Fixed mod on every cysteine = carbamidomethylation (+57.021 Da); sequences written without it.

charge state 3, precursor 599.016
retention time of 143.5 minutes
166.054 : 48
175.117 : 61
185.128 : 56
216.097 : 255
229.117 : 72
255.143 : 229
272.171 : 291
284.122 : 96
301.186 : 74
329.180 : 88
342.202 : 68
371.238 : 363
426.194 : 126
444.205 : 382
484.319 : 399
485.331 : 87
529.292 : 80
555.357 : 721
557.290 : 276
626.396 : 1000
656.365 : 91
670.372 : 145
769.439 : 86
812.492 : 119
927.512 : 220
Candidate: no reliable match

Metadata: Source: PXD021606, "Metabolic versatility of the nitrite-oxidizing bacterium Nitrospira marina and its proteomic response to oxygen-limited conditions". Origin (species): Nitrospira marina Nb-295. Recorded for this sample: strain: Nb-295; material: cells. Protease used: trypsin. Instrument used: Q Exactive.